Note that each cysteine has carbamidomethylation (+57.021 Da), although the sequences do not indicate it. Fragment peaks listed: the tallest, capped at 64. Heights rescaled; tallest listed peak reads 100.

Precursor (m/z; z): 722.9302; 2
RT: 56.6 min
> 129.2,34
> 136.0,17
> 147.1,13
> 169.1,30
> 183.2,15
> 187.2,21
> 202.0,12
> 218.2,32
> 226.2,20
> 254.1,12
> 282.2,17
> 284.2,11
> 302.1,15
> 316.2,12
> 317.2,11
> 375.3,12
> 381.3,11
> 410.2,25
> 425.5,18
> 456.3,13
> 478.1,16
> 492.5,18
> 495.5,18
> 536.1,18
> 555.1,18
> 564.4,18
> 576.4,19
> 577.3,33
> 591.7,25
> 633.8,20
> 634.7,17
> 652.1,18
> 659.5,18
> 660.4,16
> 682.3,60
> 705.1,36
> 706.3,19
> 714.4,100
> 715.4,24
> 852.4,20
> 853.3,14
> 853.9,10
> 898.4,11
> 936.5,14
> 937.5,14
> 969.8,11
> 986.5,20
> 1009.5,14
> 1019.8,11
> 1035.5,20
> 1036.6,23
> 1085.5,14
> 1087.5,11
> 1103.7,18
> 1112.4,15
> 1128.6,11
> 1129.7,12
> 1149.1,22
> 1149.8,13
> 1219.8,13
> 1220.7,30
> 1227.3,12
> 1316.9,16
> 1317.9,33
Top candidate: KPAIVLNTYQVAK
ID confidence: 0.99
Modifications: none
Elemental formula: C67H113N17O18
Intensity explained: 26%
Backbone bonds with an ion: 7 of 12
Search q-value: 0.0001
Protein match: Cytochrome P450 2AA9 (cyp2aa9, A0PGL8)
Position in protein: 80-92
Species: Danio rerio
Precursor neutral mass: 1443.846 Da
Peaks accounted for: 714.4 is precursor-18^2 | 129.2 is y1-18 | 218.2 is y2 | 410.2 is b4 | 226.2 is b2 | 1035.5 is y9 | 492.5 is b5-17 | 136.0 is imm Y | 1316.9 is y12 | 936.5 is y8 | 1219.8 is y11 | 147.1 is y1 | 1128.6 is b10

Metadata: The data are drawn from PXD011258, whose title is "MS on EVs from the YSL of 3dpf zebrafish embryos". The sample was sourced from Danio rerio. Sample conditions: material: extracellular vesicles. Cleavage enzyme: trypsin. Instrument: LTQ Orbitrap, HCD. Low-resolution MS/MS; allow 0.5 m/z on fragment masses.